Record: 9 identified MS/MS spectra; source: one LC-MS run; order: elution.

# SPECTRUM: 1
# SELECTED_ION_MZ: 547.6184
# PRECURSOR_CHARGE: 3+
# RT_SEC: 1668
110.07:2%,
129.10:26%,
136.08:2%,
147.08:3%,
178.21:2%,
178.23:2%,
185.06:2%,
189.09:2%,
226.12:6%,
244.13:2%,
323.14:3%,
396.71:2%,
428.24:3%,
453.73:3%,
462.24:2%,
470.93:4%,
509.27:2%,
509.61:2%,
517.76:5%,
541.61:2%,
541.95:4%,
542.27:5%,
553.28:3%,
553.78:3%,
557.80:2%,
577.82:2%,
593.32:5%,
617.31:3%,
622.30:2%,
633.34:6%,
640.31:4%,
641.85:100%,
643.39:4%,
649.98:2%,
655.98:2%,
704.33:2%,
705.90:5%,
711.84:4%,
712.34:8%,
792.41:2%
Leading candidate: DDKPAAREDAARVVQ
Certainty: very likely
Modifications: none
Elemental formula: C67H113N23O25
Error: +3.4 ppm
Matched intensity: 59%
Backbone bonds with an ion: 6 of 14
Annotated peaks:
147.08,y1
244.13,int(DK)
428.24,y12(3+)
470.93,y13(3+)
541.61,prec-H2O(3+)
541.95,prec-NH3(3+)
557.80,y10(2+)
593.32,y11(2+)
633.34,y12-NH3(2+)
640.31,b12-NH3(2+)
641.85,y12(2+)
643.39,y6
705.90,y13(2+)

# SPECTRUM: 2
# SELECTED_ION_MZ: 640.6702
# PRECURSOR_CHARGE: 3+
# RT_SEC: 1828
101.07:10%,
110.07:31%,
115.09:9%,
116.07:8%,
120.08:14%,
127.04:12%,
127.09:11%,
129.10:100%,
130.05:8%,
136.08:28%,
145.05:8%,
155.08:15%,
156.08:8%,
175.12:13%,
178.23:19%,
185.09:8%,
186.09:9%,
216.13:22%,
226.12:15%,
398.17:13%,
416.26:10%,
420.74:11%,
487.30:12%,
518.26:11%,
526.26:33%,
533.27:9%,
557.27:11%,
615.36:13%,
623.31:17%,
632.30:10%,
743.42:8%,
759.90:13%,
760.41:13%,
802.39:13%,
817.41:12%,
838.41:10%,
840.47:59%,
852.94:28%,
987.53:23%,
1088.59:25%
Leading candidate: SKADSGASKTFPQQAGAIR
Certainty: near certain
Modifications: none
Elemental formula: C81H134N26O28
Error: +1.4 ppm
Matched intensity: 41%
Backbone bonds with an ion: 11 of 18
Annotated peaks:
101.07,imm(Q)
120.08,imm(F)
175.12,y1
216.13,b2
416.26,y4
420.74,y8(2+)
487.30,y5
615.36,y6
743.42,y7
759.90,y15(2+)
760.41,y15(2+) iso1
817.41,y16(2+)
840.47,y8
852.94,y17(2+)
987.53,y9
1088.59,y10

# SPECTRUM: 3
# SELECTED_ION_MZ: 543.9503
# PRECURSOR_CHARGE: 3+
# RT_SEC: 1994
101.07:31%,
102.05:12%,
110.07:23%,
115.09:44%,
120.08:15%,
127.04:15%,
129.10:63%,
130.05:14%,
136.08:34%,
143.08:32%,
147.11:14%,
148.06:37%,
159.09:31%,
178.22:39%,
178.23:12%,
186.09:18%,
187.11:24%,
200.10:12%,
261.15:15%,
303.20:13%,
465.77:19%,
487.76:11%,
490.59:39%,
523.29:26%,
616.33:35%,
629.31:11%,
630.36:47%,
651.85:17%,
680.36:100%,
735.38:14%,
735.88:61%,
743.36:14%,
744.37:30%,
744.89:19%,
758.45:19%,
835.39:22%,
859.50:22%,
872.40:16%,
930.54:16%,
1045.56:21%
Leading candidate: AAQGAWDATKGAAQGVK
Certainty: near certain
Modifications: none
Elemental formula: C70H112N22O23
Error: +1.2 ppm
Matched intensity: 66%
Backbone bonds with an ion: 11 of 16
Annotated peaks:
101.07,imm(Q)
115.09,a2
129.10,y1-H2O
143.08,b2
147.11,y1
159.09,imm(W)
186.09,int(QG)
200.10,int(AQ)
303.20,y3
465.77,y10(2+)
523.29,y11(2+)
616.33,y12(2+)
630.36,y7
651.85,y13(2+)
680.36,y14(2+)
735.38,y15-H2O(2+)
735.88,y15-NH3(2+)
744.37,y15(2+)
758.45,y8
859.50,y9
872.40,b9
930.54,y10
1045.56,y11

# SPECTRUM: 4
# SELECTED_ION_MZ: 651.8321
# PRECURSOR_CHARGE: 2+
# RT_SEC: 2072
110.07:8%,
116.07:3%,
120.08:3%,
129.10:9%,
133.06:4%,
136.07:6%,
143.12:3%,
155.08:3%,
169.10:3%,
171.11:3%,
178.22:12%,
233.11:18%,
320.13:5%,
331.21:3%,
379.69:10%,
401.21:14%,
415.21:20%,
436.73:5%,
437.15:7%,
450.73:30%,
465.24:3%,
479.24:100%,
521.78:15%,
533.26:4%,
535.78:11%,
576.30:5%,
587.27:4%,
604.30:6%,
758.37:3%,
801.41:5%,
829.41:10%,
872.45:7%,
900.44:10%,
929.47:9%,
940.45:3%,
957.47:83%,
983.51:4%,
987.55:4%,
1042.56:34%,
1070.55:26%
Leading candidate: [Gln->pyro-Glu]-QAHGRAPGAAGIVD
Certainty: near certain
Modifications: cyclisation to pyroglutamate on the N-terminus
Elemental formula: C55H87N19O18
Error: +1.5 ppm
Matched intensity: 82%
Backbone bonds with an ion: 8 of 13
Annotated peaks:
110.07,imm(H)
143.12,int(GI-CO)
155.08,a2
169.10,int(AP)
171.11,int(GI)
233.11,y2
320.13,b3
379.69,b8(2+)
415.21,b9(2+)
450.73,b10(2+)
479.24,b11(2+)
533.26,b5
535.78,b12(2+)
576.30,a6
587.27,b6-NH3
604.30,b6
758.37,b8
801.41,a9
829.41,b9
872.45,a10
900.44,b10
929.47,a11
940.45,b11-NH3
957.47,b11
1042.56,a12
1070.55,b12

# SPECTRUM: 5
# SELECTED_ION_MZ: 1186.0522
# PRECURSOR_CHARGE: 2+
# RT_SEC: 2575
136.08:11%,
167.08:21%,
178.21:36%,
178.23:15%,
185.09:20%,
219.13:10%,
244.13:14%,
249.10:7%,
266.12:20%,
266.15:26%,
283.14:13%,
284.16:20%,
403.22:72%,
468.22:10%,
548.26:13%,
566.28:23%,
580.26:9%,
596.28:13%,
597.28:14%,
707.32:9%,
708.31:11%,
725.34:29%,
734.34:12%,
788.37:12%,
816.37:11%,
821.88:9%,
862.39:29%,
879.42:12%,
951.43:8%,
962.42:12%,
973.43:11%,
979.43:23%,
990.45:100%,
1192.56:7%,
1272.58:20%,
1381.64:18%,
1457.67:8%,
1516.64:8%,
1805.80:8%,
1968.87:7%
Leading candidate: HQPGQWQQPGQGQQGYYPSVT
Certainty: near certain
Modifications: none
Elemental formula: C105H147N31O33
Error: +5.1 ppm
Matched intensity: 74%
Backbone bonds with an ion: 11 of 20
Annotated peaks:
136.08,imm(Y)
167.08,int(PS-H2O)
185.09,int(PS)
219.13,y2
249.10,b2-NH3
266.12,b2
266.15,int(PSV-H2O)
283.14,int(QPG)
284.16,int(PSV)
403.22,y4
468.22,int(PGQGQ)
548.26,b5
566.28,y5
596.28,int(PGQGQQ)
597.28,int(PGQWQ)
725.34,int(PGQWQQ)
734.34,b6
821.88,b15(2+)
862.39,b7
973.43,b8-NH3
990.45,b8
1272.58,b11
1381.64,y13
1457.67,b13
1805.80,b16
1968.87,b17

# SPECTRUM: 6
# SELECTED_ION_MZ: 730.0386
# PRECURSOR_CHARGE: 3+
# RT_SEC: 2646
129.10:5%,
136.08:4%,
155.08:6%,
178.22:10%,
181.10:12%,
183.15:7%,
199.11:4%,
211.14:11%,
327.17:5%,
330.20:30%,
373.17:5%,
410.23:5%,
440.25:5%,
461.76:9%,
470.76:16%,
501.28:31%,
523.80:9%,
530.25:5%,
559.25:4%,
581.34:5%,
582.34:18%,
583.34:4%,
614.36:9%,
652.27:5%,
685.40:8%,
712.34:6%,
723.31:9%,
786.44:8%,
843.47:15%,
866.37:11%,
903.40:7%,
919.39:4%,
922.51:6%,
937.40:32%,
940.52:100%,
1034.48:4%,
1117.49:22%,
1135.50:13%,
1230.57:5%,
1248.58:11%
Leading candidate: DVPHGSGTDAPTIPGTALPTQR
Certainty: very likely
Modifications: none
Elemental formula: C93H150N28O33
Error: +0.9 ppm
Matched intensity: 73%
Backbone bonds with an ion: 9 of 21
Annotated peaks:
155.08,int(PG)
181.10,int(PT-H2O)
183.15,int(IP-CO)
199.11,int(PT)
211.14,int(IP)
327.17,int(PTQ)
440.25,int(LPTQ)
461.76,y9-H2O(2+)
470.76,y9(2+)
501.28,y4
559.25,b12-H2O(2+)
614.36,y5
685.40,y6
786.44,y7
843.47,y8
866.37,b9
919.39,b10-H2O
922.51,y9-H2O
937.40,b10
940.52,y9
1117.49,b12-H2O
1135.50,b12
1230.57,b13-H2O
1248.58,b13

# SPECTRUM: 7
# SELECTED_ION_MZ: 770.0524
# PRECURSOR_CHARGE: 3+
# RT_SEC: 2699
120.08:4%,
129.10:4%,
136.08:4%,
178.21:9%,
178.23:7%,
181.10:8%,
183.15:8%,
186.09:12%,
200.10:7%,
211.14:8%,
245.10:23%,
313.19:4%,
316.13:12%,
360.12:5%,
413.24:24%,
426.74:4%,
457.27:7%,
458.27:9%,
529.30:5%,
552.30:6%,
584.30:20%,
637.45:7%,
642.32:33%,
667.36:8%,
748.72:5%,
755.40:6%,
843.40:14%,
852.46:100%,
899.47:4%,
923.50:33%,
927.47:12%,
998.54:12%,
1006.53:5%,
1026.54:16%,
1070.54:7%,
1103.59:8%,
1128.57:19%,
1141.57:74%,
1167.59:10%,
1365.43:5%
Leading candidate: ANLPRDPYVDPM[Oxidation]APLPRSGPE
Certainty: near certain
Modifications: oxidation on M12
Elemental formula: C101H158N28O32S
Error: +1.6 ppm
Matched intensity: 77%
Backbone bonds with an ion: 10 of 20
Annotated peaks:
136.08,imm(Y)
183.15,int(LP-CO)
186.09,b2
211.14,int(LP)
245.10,int(PM[Oxidation])
316.13,int(PM[Oxidation]A)
360.12,int(DPM[Oxidation])
426.74,y8(2+)
552.30,y11-CH4SO(2+)
584.30,y11(2+)
642.32,y6
667.36,b6
748.72,prec-CH4SO(3+)
755.40,y7
852.46,y8
899.47,a8
923.50,y9
927.47,b8
998.54,a9
1006.53,y10-CH4SO
1026.54,b9
1070.54,y10
1103.59,y11-CH4SO
1141.57,b10
1167.59,y11

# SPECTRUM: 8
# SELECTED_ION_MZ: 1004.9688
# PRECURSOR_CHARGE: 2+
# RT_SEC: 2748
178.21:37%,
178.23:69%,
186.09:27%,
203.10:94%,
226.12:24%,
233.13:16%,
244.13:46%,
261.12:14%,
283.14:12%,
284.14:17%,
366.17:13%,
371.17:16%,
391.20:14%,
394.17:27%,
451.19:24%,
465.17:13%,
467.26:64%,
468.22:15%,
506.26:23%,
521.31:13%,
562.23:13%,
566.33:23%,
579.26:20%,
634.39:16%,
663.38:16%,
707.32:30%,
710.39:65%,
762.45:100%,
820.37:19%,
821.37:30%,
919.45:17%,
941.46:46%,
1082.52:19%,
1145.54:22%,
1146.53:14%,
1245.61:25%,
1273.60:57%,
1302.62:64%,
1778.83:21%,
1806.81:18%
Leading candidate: [Gln->pyro-Glu]-QPGQGQQPGQRQPWSYPS
Certainty: very likely
Modifications: cyclisation to pyroglutamate on the N-terminus
Elemental formula: C88H125N27O28
Error: +2.1 ppm
Matched intensity: 35%
Backbone bonds with an ion: 7 of 17
Annotated peaks:
203.10,y2
283.14,int(PGQ)
371.17,int(GQGQ)
394.17,b4
451.19,b5
468.22,int(PGQGQ)
562.23,b6-NH3
579.26,b6
707.32,b7
1145.54,b11
1245.61,a12
1273.60,b12
1302.62,y11

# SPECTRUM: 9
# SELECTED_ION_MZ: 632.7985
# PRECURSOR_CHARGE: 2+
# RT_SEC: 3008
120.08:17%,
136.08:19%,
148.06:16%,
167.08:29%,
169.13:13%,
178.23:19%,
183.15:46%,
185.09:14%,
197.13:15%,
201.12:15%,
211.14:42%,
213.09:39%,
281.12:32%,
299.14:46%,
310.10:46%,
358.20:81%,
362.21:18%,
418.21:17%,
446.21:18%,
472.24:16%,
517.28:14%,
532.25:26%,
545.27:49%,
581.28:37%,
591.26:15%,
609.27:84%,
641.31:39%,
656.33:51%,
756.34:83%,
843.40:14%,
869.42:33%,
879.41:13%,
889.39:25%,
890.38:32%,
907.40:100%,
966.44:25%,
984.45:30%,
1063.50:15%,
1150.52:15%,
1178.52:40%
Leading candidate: YAGM[Oxidation]GLPSNPLE
Certainty: very likely
Modifications: oxidation on M4
Elemental formula: C55H85N13O19S
Error: +1.5 ppm
Matched intensity: 48%
Backbone bonds with an ion: 4 of 11
Annotated peaks:
136.08,imm(Y)
148.06,y1
281.12,int(PSN-H2O)
299.14,int(PSN)
358.20,y3
472.24,y4
545.27,b6-CH4SO
581.28,a6
591.26,b6-H2O
609.27,b6
656.33,y6
843.40,b9-CH4SO
879.41,a9
889.39,b9-H2O
890.38,b9-NH3
907.40,b9

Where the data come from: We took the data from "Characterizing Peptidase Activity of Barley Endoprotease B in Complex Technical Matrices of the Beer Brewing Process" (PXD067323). Species listed for the study: Hordeum vulgare subsp. vulgare and Komagataella phaffii. The study characterises the cleavage specificity of recombinant barley endoprotease B, secreted by Komagataella phaffii, in four brewing matrices (raw barley, malt, wort and beer). Matrix extracts were incubated in triplicate with the enzyme or with water as a reference. Released peptides were analysed by peptidomics to derive cleavage motifs and gluten peptide hydrolysis. Prep note: protease digestion skipped. The fragmentation method was HCD, and the measurements were made on Orbitrap Fusion Lumos.